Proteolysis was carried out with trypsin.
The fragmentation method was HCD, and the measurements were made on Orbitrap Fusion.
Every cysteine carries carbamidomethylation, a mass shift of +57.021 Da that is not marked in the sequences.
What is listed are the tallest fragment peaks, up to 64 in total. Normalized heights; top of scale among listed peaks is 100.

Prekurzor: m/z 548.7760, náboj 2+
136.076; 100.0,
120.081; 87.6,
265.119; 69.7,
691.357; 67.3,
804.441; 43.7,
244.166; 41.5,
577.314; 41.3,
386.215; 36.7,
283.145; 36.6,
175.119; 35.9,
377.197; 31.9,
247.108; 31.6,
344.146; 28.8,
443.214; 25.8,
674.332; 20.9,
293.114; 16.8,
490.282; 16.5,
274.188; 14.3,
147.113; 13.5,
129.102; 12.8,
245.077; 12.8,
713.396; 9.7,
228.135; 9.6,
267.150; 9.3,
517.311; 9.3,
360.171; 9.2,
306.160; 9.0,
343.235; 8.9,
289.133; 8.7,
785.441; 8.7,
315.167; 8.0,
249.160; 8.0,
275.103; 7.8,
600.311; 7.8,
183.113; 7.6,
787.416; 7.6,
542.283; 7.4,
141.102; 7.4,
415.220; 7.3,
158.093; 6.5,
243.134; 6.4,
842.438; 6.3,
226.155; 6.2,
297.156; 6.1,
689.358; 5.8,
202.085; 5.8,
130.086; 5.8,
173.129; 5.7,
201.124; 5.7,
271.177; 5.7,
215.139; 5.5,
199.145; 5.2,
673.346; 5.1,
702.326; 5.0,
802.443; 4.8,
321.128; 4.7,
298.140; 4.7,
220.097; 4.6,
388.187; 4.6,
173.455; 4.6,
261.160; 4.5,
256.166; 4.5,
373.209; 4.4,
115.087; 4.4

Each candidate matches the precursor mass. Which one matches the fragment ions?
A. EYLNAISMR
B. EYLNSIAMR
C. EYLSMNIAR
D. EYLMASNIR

B fits best.

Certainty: very strong, 99%
Explained peaks:
- 136.076: imm(Y)
- 265.119: a2
- 691.357: y6
- 804.441: y7
- 577.314: y5
- 175.119: y1
- 377.197: y3
- 674.332: y6-NH3
- 293.114: b2
- 490.282: y4
- 228.135: LN internal
- 360.171: y3-NH3
- 306.160: y2
- 289.133: y2-NH3
- 315.167: LNS internal
- 275.103: b2-H2O
- 183.113: SI-H2O internal
- 787.416: y7-NH3
- 158.093: y1-NH3
- 297.156: LNS-H2O internal
- 202.085: NS internal
- 173.129: SI-CO internal
- 201.124: SI internal
- 673.346: y6-H2O
- 388.187: b3-H2O
Probably mixed in: AALELVDPNR/2 at m/z 549.30, with b3 256.166, y3 386.215, y5 600.311, y6 713.396, y7 842.438